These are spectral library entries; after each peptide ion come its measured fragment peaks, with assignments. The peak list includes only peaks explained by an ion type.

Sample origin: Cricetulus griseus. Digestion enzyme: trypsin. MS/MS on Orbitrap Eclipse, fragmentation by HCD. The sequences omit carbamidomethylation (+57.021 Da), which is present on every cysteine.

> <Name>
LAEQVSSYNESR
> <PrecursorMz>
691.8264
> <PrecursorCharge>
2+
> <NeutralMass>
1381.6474
mass/charge  I(rel)  annotation
157.133  179  a2
175.118  134  y1
185.128  258  b2
262.151  104  y2
314.172  105  b3
329.147  98  int AEQ
442.229  118  b4
668.292  117  y5
683.310  96  precursor-NH3 2+
755.329  200  y6
842.361  999  y7
941.427  432  y8
1069.484  168  y9
1198.526  130  y10
//
Match confidence: 0.99

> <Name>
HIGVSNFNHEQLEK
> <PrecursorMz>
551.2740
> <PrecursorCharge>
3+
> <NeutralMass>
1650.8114
mass/charge  I(rel)  annotation
223.155  999  a2
251.149  607  b2
258.143  164  y2-H2O
276.156  124  y2
392.203  110  y6 2+
407.237  84  b4
494.265  68  b5
517.293  89  y4
545.269  81  precursor-H2O 3+
545.603  222  precursor-NH3 3+
568.266  182  b10 2+
608.317  183  b6
614.774  76  y10-NH3 2+
623.294  262  y10 2+
632.296  369  b11 2+
646.336  147  y5
688.841  119  b12 2+
692.825  178  y12-NH3 2+
701.339  517  y12 2+
749.367  61  y13-NH3 2+
753.353  92  b13 2+
755.371  73  b7
757.880  158  y13 2+
783.395  201  y6
869.417  121  b8
897.439  188  y7
1044.500  82  y8
1245.570  96  y10
//
Match confidence: 0.99